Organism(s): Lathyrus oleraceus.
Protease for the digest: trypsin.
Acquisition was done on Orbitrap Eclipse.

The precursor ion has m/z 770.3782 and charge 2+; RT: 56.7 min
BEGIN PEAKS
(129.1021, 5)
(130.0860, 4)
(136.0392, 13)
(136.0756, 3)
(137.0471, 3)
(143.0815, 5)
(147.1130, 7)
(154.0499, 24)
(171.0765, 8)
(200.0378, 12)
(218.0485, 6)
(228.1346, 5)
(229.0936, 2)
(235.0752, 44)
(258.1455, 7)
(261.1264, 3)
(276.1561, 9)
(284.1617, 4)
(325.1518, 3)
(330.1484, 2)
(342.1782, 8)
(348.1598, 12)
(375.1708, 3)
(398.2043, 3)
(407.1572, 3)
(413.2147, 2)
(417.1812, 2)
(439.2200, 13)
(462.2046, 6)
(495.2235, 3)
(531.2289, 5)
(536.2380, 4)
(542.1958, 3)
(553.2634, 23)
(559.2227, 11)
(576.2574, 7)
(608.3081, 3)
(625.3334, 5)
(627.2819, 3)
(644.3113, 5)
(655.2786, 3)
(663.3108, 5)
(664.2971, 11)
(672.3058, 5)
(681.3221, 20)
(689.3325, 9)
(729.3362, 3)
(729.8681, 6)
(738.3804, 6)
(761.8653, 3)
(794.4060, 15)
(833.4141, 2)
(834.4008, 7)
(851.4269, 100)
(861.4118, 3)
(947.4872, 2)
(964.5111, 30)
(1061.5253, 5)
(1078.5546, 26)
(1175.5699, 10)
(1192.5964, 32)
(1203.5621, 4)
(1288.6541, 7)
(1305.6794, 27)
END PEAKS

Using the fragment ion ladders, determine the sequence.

At charge 2+, a precursor m/z of 770.3782 gives a neutral mass of 1538.742 Da.

y series, C-terminal residue first, counted from water plus a proton (19.018):
y1 147.1130: +128.0952 = K
y2 276.1561: +129.0431 = E
y3 439.2200: +163.0639 = Y
y4 553.2634: +114.0434 = N
y5 681.3221: +128.0587 = Q
y6 794.4060: +113.0839 = L/I
y7 851.4269: +57.0209 = G
y8 964.5111: +113.0842 = L/I
y9 1078.5546: +114.0435 = N
y10 1192.5964: +114.0418 = N
y11 1305.6794: +113.0830 = L/I
Subtracting the last y ion from MH+: 234.07 = possibly M(+15.99) + S

Series: b; read from: N-terminus; start: a proton (1.007):
b2 235.0752: +234.0679 = possibly M(+15.99) + S
b3 348.1598: +113.0846 = L/I
b4 462.2046: +114.0448 = N
b6 689.3325: +227.1279 = possibly A + R, or L/I + N, or Q + V

From these steps alone: [gap 234.0679]LNNLGLQNYEK. Any L could be I.

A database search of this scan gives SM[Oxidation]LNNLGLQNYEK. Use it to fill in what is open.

234.0679 Da is SM[Oxidation], whose residues add up to 234.067.
Its calculated mass is 1538.740 Da, and the precursor gives 1538.742.

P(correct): 99%
What each peak is: 129.1021 y1-H2O, 130.0860 y1-NH3, 136.0756 Imm-Y, 147.1130 y1, 171.0765 b2-CH4SO, 228.1346 internal LN, 229.0936 internal NN, 235.0752 b2, 258.1455 y2-H2O, 261.1264 internal M[Oxidation]L, 276.1561 y2, 284.1617 b3-CH4SO, 330.1484 b3-H2O, 342.1782 internal LNN, 348.1598 b3, 375.1708 internal M[Oxidation]LN, 398.2043 b4-CH4SO, 407.1572 internal NYE, 413.2147 internal GLQN, 439.2200 y3, 462.2046 b4, 536.2380 y4-NH3, 553.2634 y4, 559.2227 b5-NH3, 625.3334 b6-CH4SO, 663.3108 y5-H2O, 664.2971 y5-NH3, 672.3058 b6-NH3, 681.3221 y5, 689.3325 b6, 738.3804 precursor-CH4SO++, 761.8653 precursor-NH3++, 794.4060 y6, 833.4141 y7-H2O, 834.4008 y7-NH3, 851.4269 y7, 947.4872 y8-NH3, 964.5111 y8, 1061.5253 y9-NH3, 1078.5546 y9, 1175.5699 y10-NH3, 1192.5964 y10, 1288.6541 y11-NH3, 1305.6794 y11